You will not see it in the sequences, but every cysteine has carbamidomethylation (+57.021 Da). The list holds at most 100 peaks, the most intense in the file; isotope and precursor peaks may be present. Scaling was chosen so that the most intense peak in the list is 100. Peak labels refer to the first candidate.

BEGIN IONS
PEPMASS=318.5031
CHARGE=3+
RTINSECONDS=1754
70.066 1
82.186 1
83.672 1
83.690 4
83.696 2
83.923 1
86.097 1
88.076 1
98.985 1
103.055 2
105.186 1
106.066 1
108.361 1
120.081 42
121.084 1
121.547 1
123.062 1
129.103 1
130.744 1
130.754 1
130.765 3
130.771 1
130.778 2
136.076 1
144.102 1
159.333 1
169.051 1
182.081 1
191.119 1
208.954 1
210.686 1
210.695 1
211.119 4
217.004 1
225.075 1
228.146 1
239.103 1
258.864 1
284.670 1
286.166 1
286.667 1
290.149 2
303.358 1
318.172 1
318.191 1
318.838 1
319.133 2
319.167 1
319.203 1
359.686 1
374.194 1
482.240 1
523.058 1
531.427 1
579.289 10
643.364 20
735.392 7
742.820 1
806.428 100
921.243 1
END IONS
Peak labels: 70.066: imm. P | 120.081: imm. F | 121.084: imm. F 13C | 136.076: imm. Y | 182.081: y1 | 191.119: a2 | 228.146: int AR | 239.103: y2 | 290.149: y5 2+ | 359.686: y6-NH3 2+ | 482.240: y4 | 579.289: y5 | 735.392: y6 | 806.428: y7
ID: FARPSRGY - 0.90
Theoretical neutral mass: 952.4879 Da
Mass error: -0.4 ppm
Backbone bonds with an ion: 6 of 7
Source protein: Protein Cripto (CRIPTO, P13385)
Position in protein: 36-43
Residues whose order the peaks leave open: S5-R6

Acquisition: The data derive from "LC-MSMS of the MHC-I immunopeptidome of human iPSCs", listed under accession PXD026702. The sample analysed here came from Homo sapiens. Sample details: strain: Fibro-iPSC; material: cells; treatment: interferon gamma; dose: 40 ng/mL; time: 72 hours; extract: MHC class I immunoprecipitation (W6/32). No digest: the peptides were measured without adding a protease. What were the spectra measured on? Q Exactive HF.